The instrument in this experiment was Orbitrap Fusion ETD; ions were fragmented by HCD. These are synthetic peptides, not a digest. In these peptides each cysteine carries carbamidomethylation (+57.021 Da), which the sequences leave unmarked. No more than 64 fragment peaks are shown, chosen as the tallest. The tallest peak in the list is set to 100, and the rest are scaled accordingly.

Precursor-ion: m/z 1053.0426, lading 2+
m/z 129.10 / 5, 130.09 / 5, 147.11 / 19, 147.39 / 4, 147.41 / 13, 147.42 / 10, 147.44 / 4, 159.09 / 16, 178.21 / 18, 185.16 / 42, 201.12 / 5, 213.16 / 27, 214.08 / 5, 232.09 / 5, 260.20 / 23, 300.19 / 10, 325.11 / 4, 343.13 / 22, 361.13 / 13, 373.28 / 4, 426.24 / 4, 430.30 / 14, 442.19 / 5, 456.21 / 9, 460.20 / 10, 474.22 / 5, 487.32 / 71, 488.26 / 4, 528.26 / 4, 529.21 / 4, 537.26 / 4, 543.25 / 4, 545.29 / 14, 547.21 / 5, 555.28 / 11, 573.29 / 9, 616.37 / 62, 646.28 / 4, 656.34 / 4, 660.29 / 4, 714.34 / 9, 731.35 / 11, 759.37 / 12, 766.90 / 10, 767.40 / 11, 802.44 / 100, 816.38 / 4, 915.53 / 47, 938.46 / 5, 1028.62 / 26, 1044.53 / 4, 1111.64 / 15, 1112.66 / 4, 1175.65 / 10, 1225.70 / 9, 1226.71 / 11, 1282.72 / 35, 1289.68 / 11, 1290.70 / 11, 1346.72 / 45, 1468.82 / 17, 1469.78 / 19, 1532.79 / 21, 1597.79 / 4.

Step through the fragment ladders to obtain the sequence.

A precursor at m/z 1053.0426 with charge 2+ means a neutral mass of 2104.071 Da.

Starting from water plus a proton (19.018), the y series reads from the C-terminus:
y1 147.11: +128.09 = K
y2 260.20: +113.09 = L/I
y3 373.28: +113.08 = L/I
y4 430.30: +57.02 = G
y5 487.32: +57.02 = G
y6 616.37: +129.05 = E
y7 802.44: +186.07 = W
y8 915.53: +113.09 = L/I
y9 1028.62: +113.09 = L/I
y10 1175.65: +147.03 = M(+15.99)
y11 1289.68: +114.03 = N
y12 1346.72: +57.04 = G
y13 1532.79: +186.07 = W
Difference between MH+ and the last y ion: 572.29 = a stretch that the mass alone does not identify

b series, reading in from the N-terminus, initial value a proton (1.007):
b2 213.16: +212.15 = possibly L/I + V (order not shown)
b3 300.19: +87.03 = S
b? 573.29: +273.10 = possibly C(+57.02) + L/I, or S + W (order not shown)
b? 759.37: +186.08 = W
b? 816.38: +57.01 = G

Combined: [212.15]S[273.10]WGNM[+15.9949]LLWEGGLLK. These steps give only the mass of each gap. L stands for leucine or isoleucine, which have the same mass.

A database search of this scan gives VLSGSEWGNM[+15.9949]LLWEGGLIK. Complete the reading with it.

212.15 Da is VL, whose residues add up to 212.152.
273.10 Da is GSE, whose residues add up to 273.096.
The whole peptide comes to 2104.066 Da, against 2104.071 measured.

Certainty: 0.99
Peak assignments: 802.44 is y7 | 487.32 is y5 | 616.37 is y6 | 915.53 is y8 | 1346.72 is y12 | 185.16 is a2 | 1282.72 is y12-CH4SO | 213.16 is b2 | 1028.62 is y9 | 260.20 is y2 | 1532.79 is y13 | 147.11 is y1 | 159.09 is W immonium | 1111.64 is y10-CH4SO | 430.30 is y4 | 545.29 is a6 | 361.13 is SGSE internal | 759.37 is b7 | 767.40 is y13 2+ 13C | 1290.70 is y11 13C | 1289.68 is y11 | 555.28 is b6-H2O | 1226.71 is y11-CH4SO 13C | 1175.65 is y10 | 300.19 is b3 | 766.90 is y13 2+ | 573.29 is b6 | 1225.70 is y11-CH4SO | 130.09 is y1-NH3 | 129.10 is y1-H2O | 214.08 is SGS-H2O internal | 232.09 is SGS internal | 938.46 is y17-NH3 2+ | 201.12 is LS internal | 1112.66 is y10-CH4SO 13C | 373.28 is y3 | 816.38 is b8 | 488.26 is NM[+15.9949]LL internal | 1044.53 is p-NH3 2+ | 426.24 is b5-H2O